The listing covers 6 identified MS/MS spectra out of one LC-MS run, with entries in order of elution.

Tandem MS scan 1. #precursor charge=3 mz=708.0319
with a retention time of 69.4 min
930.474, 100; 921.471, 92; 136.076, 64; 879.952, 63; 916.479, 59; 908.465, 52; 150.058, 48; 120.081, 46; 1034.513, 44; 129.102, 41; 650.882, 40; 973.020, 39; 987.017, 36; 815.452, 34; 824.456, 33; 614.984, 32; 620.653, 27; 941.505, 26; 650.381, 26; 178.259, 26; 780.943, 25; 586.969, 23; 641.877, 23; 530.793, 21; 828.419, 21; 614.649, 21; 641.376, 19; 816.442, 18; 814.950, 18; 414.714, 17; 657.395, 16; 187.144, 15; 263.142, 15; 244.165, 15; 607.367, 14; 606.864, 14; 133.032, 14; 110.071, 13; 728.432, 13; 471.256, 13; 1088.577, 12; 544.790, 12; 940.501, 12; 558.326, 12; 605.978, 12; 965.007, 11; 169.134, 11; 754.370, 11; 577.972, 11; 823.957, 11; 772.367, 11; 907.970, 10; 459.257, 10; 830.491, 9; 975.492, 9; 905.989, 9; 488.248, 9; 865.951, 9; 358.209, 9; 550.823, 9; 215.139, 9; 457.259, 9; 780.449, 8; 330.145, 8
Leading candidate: [Acetyl]-SGKDRIEIFPSRMAQTIM
Probability correct: 90%
Competing matches: nothing close
Fragment ions:
930.474, 100 b16²⁺; 921.471, 92 b16-H2O²⁺; 136.076, 64 ?; 879.952, 63 b15²⁺; 916.479, 59 ?; 908.465, 52 ?; 150.058, 48 y1; 120.081, 46 immonium F; 1034.513, 44 y9; 129.102, 41 ?; 650.882, 40 ?; 973.020, 39 ?; 987.017, 36 b17²⁺; 815.452, 34 ?; 824.456, 33 ?; 614.984, 32 ?; 620.653, 27 ?; 941.505, 26 b8; 650.381, 26 ?; 178.259, 26 ?; 780.943, 25 ?; 586.969, 23 ?; 641.877, 23 ?; 530.793, 21 ?; 828.419, 21 b7; 614.649, 21 ?; 641.376, 19 ?; 816.442, 18 ?; 814.950, 18 ?; 414.714, 17 b7²⁺; 657.395, 16 ?; 187.144, 15 ?; 263.142, 15 y2; 244.165, 15 ?; 607.367, 14 ?; 606.864, 14 ?; 133.032, 14 ?; 110.071, 13 ?; 728.432, 13 ?; 471.256, 13 b8²⁺; 1088.577, 12 b9; 544.790, 12 b9²⁺; 940.501, 12 ?; 558.326, 12 ?; 605.978, 12 ?; 965.007, 11 ?; 169.134, 11 ?; 754.370, 11 ?; 577.972, 11 ?; 823.957, 11 ?; 772.367, 11 ?; 907.970, 10 ?; 459.257, 10 ?; 830.491, 9 ?; 975.492, 9 ?; 905.989, 9 ?; 488.248, 9 ?; 865.951, 9 ?; 358.209, 9 ?; 550.823, 9 ?; 215.139, 9 ?; 457.259, 9 ?; 780.449, 8 ?; 330.145, 8 ?

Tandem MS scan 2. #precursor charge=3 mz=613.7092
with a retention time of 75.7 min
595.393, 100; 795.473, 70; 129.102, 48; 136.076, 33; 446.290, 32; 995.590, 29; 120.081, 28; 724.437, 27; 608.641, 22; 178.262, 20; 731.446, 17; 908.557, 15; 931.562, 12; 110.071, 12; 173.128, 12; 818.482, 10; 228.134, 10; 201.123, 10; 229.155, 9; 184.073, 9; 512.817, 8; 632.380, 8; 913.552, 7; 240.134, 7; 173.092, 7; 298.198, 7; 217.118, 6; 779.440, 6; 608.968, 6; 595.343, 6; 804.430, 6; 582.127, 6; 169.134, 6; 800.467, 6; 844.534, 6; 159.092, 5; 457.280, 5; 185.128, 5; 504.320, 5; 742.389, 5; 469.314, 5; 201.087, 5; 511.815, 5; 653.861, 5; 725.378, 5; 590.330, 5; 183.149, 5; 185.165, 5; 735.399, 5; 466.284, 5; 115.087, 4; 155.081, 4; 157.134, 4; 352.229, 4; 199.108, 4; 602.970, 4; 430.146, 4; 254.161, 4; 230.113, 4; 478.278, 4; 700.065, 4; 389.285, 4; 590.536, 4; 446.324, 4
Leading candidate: VQKIYVISLAEPRLPL
Probability correct: 99%
Competing matches: nothing close
Fragment ions:
595.393, 100 y5; 795.473, 70 y7; 129.102, 48 ?; 136.076, 33 immonium Y; 446.290, 32 ?; 995.590, 29 y9; 120.081, 28 ?; 724.437, 27 y6; 608.641, 22 ?; 178.262, 20 ?; 731.446, 17 b6; 908.557, 15 y8; 931.562, 12 b8; 110.071, 12 ?; 173.128, 12 int(IS-CO); 818.482, 10 ?; 228.134, 10 b2; 201.123, 10 int(IS); 229.155, 9 y2; 184.073, 9 ?; 512.817, 8 ?; 632.380, 8 b5; 913.552, 7 b8-H2O; 240.134, 7 ?; 173.092, 7 int(AE-CO); 298.198, 7 y5²⁺; 217.118, 6 ?; 779.440, 6 ?; 608.968, 6 ?; 595.343, 6 ?; 804.430, 6 ?; 582.127, 6 ?; 169.134, 6 ?; 800.467, 6 ?; 844.534, 6 b7; 159.092, 5 ?; 457.280, 5 b8-H2O²⁺; 185.128, 5 int(LA); 504.320, 5 int(KIYV); 742.389, 5 ?; 469.314, 5 b4; 201.087, 5 int(AE); 511.815, 5 ?; 653.861, 5 ?; 725.378, 5 ?; 590.330, 5 ?; 183.149, 5 ?; 185.165, 5 ?; 735.399, 5 ?; 466.284, 5 b8²⁺; 115.087, 4 ?; 155.081, 4 ?; 157.134, 4 int(LA-CO); 352.229, 4 ?; 199.108, 4 ?; 602.970, 4 ?; 430.146, 4 ?; 254.161, 4 int(PR); 230.113, 4 ?; 478.278, 4 ?; 700.065, 4 ?; 389.285, 4 ?; 590.536, 4 ?; 446.324, 4 ?

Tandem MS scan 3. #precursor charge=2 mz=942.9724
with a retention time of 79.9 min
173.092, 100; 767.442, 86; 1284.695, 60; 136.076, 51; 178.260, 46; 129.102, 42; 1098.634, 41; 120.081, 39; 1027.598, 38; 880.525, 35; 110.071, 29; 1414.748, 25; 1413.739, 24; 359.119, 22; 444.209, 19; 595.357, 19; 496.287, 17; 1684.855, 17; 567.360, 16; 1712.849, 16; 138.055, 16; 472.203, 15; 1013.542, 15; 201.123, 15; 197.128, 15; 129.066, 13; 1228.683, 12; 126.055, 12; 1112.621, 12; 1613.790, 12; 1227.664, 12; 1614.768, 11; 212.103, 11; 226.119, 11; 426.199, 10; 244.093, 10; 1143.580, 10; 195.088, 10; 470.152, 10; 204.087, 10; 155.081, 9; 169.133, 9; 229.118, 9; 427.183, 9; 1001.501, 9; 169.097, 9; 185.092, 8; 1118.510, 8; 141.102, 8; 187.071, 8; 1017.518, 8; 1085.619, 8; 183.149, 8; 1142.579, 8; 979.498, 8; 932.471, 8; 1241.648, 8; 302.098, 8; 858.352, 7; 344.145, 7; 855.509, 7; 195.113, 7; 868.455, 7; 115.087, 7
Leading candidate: GADDLEGEAFLPLREVPG
Probability correct: 99%
Competing matches: nothing close
Fragment ions:
173.092, 100 y2; 767.442, 86 y7; 1284.695, 60 y12; 136.076, 51 ?; 178.260, 46 ?; 129.102, 42 ?; 1098.634, 41 y10; 120.081, 39 immonium F; 1027.598, 38 y9; 880.525, 35 y8; 110.071, 29 ?; 1414.748, 25 y13 isotope; 1413.739, 24 y13; 359.119, 22 b4; 444.209, 19 a5; 595.357, 19 int(PLREV); 496.287, 17 int(PLRE); 1684.855, 17 a16; 567.360, 16 ?; 1712.849, 16 b16; 138.055, 16 ?; 472.203, 15 b5; 1013.542, 15 ?; 201.123, 15 int(DL-CO); 197.128, 15 int(VP); 129.066, 13 b2; 1228.683, 12 ?; 126.055, 12 ?; 1112.621, 12 ?; 1613.790, 12 b15; 1227.664, 12 y11; 1614.768, 11 ?; 212.103, 11 ?; 226.119, 11 ?; 426.199, 10 ?; 244.093, 10 b3; 1143.580, 10 ?; 195.088, 10 ?; 470.152, 10 ?; 204.087, 10 ?; 155.081, 9 y2-H2O; 169.133, 9 int(VP-CO); 229.118, 9 int(DL); 427.183, 9 ?; 1001.501, 9 ?; 169.097, 9 ?; 185.092, 8 ?; 1118.510, 8 b11; 141.102, 8 ?; 187.071, 8 int(AD); 1017.518, 8 ?; 1085.619, 8 ?; 183.149, 8 ?; 1142.579, 8 ?; 979.498, 8 ?; 932.471, 8 ?; 1241.648, 8 ?; 302.098, 8 int(ADD); 858.352, 7 b9; 344.145, 7 int(DDL); 855.509, 7 ?; 195.113, 7 ?; 868.455, 7 ?; 115.087, 7 ?

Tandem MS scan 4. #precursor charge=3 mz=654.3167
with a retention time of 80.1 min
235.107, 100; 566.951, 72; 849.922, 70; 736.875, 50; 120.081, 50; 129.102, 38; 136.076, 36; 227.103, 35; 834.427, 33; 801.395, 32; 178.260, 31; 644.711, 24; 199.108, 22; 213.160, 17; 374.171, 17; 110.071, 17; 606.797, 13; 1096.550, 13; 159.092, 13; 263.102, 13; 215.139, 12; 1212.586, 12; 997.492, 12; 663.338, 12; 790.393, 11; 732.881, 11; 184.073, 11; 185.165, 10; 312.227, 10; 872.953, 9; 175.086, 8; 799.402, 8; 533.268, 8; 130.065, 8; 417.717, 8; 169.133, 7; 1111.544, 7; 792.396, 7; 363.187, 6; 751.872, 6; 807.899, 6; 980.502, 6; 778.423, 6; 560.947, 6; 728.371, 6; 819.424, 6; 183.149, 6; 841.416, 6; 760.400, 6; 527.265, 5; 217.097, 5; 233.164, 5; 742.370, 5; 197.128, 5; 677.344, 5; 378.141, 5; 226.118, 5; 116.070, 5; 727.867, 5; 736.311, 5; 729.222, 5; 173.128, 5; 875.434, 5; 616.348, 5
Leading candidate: DFPEFLTMMARKMKDT
Probability correct: 99%
Competing matches: nothing close
Fragment ions:
235.107, 100 a2; 566.951, 72 y14³⁺; 849.922, 70 y14²⁺; 736.875, 50 y12²⁺; 120.081, 50 immonium F; 129.102, 38 ?; 136.076, 36 ?; 227.103, 35 int(PE); 834.427, 33 ?; 801.395, 32 y13²⁺; 178.260, 31 ?; 644.711, 24 ?; 199.108, 22 int(PE-CO); 213.160, 17 ?; 374.171, 17 int(FPE); 110.071, 17 ?; 606.797, 13 y10²⁺; 1096.550, 13 ?; 159.092, 13 ?; 263.102, 13 b2; 215.139, 12 int(LT); 1212.586, 12 y10; 997.492, 12 ?; 663.338, 12 y11²⁺; 790.393, 11 ?; 732.881, 11 ?; 184.073, 11 ?; 185.165, 10 ?; 312.227, 10 ?; 872.953, 9 ?; 175.086, 8 ?; 799.402, 8 ?; 533.268, 8 ?; 130.065, 8 ?; 417.717, 8 ?; 169.133, 7 ?; 1111.544, 7 y9; 792.396, 7 y13-H2O²⁺; 363.187, 6 y3; 751.872, 6 ?; 807.899, 6 ?; 980.502, 6 y8; 778.423, 6 y6; 560.947, 6 ?; 728.371, 6 y12-H2O²⁺ isotope; 819.424, 6 ?; 183.149, 6 ?; 841.416, 6 y14-NH3²⁺; 760.400, 6 ?; 527.265, 5 ?; 217.097, 5 ?; 233.164, 5 ?; 742.370, 5 ?; 197.128, 5 int(LT-H2O); 677.344, 5 ?; 378.141, 5 ?; 226.118, 5 ?; 116.070, 5 ?; 727.867, 5 y12-H2O²⁺; 736.311, 5 ?; 729.222, 5 ?; 173.128, 5 ?; 875.434, 5 ?; 616.348, 5 ?

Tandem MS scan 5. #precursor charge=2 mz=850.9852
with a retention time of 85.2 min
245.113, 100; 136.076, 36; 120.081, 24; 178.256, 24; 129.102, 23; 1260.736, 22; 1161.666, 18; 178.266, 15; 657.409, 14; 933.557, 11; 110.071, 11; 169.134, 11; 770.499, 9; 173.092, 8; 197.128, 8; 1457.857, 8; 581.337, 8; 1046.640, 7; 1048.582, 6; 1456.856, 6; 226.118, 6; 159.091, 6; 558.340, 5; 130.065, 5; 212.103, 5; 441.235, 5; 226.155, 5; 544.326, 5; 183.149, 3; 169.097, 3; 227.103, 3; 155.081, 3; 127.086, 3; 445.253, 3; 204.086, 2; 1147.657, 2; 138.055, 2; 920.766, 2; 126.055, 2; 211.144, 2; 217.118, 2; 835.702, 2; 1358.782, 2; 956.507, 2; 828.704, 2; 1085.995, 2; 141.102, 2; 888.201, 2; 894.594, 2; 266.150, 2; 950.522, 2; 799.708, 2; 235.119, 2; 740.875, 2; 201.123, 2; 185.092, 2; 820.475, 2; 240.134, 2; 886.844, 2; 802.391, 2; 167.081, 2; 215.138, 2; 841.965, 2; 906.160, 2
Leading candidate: LPPHLVIYIDVPVPE
Probability correct: 99%
Competing matches: nothing close
Fragment ions:
245.113, 100 y2; 136.076, 36 immonium Y; 120.081, 24 ?; 178.256, 24 ?; 129.102, 23 ?; 1260.736, 22 b11; 1161.666, 18 b10; 178.266, 15 ?; 657.409, 14 b6; 933.557, 11 b8; 110.071, 11 immonium H; 169.134, 11 int(VP-CO); 770.499, 9 b7; 173.092, 8 ?; 197.128, 8 int(VP); 1457.857, 8 b13 isotope; 581.337, 8 b10²⁺; 1046.640, 7 b9; 1048.582, 6 ?; 1456.856, 6 b13; 226.118, 6 ?; 159.091, 6 ?; 558.340, 5 b5; 130.065, 5 ?; 212.103, 5 ?; 441.235, 5 y4; 226.155, 5 ?; 544.326, 5 int(PPHLV); 183.149, 3 a2; 169.097, 3 ?; 227.103, 3 y2-H2O; 155.081, 3 ?; 127.086, 3 ?; 445.253, 3 b4; 204.086, 2 ?; 1147.657, 2 ?; 138.055, 2 ?; 920.766, 2 ?; 126.055, 2 ?; 211.144, 2 b2; 217.118, 2 ?; 835.702, 2 ?; 1358.782, 2 ?; 956.507, 2 ?; 828.704, 2 ?; 1085.995, 2 ?; 141.102, 2 ?; 888.201, 2 ?; 894.594, 2 ?; 266.150, 2 ?; 950.522, 2 ?; 799.708, 2 ?; 235.119, 2 int(PH); 740.875, 2 ?; 201.123, 2 ?; 185.092, 2 ?; 820.475, 2 ?; 240.134, 2 ?; 886.844, 2 ?; 802.391, 2 ?; 167.081, 2 ?; 215.138, 2 ?; 841.965, 2 ?; 906.160, 2 ?

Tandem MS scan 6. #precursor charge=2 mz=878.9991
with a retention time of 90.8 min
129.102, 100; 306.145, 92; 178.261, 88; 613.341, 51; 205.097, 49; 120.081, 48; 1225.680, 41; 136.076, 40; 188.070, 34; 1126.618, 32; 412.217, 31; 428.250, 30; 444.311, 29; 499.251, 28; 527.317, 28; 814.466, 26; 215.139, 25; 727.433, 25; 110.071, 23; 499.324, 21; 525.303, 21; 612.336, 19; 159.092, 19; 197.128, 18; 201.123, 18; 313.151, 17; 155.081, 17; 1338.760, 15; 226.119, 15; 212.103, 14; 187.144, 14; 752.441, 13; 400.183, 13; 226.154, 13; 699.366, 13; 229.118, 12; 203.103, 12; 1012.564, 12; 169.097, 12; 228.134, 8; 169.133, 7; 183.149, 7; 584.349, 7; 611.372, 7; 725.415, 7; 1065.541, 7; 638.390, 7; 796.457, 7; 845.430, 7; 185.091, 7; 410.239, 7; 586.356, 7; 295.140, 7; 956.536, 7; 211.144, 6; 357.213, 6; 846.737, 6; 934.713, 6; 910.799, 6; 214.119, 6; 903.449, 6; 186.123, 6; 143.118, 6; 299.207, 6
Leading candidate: DIKAVSISPTNVILTW
Probability correct: 99%
Competing matches: nothing close
Fragment ions:
129.102, 100 ?; 306.145, 92 y2; 178.261, 88 ?; 613.341, 51 b12²⁺; 205.097, 49 y1; 120.081, 48 ?; 1225.680, 41 b12; 136.076, 40 ?; 188.070, 34 ?; 1126.618, 32 b11; 412.217, 31 int(PTNV); 428.250, 30 b4; 444.311, 29 ?; 499.251, 28 ?; 527.317, 28 b5; 814.466, 26 b8; 215.139, 25 ?; 727.433, 25 b7; 110.071, 23 ?; 499.324, 21 a5; 525.303, 21 int(PTNVI); 612.336, 19 ?; 159.092, 19 immonium W; 197.128, 18 ?; 201.123, 18 a2; 313.151, 17 int(PTN); 155.081, 17 ?; 1338.760, 15 b13; 226.119, 15 ?; 212.103, 14 ?; 187.144, 14 ?; 752.441, 13 ?; 400.183, 13 int(SPTN); 226.154, 13 ?; 699.366, 13 ?; 229.118, 12 b2; 203.103, 12 ?; 1012.564, 12 b10; 169.097, 12 ?; 228.134, 8 ?; 169.133, 7 ?; 183.149, 7 ?; 584.349, 7 ?; 611.372, 7 ?; 725.415, 7 ?; 1065.541, 7 ?; 638.390, 7 int(PTNVIL); 796.457, 7 b8-H2O; 845.430, 7 ?; 185.091, 7 ?; 410.239, 7 b4-H2O; 586.356, 7 ?; 295.140, 7 int(PTN-H2O); 956.536, 7 ?; 211.144, 6 ?; 357.213, 6 b3; 846.737, 6 ?; 934.713, 6 ?; 910.799, 6 ?; 214.119, 6 ?; 903.449, 6 ?; 186.123, 6 ?; 143.118, 6 ?; 299.207, 6 int(KAV)

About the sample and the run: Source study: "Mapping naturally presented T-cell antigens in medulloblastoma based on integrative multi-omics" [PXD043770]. Material from Homo sapiens was analysed. Digestion: none; peptides measured without protease treatment. Recorded with HCD fragmentation (instrument: Orbitrap Fusion Lumos).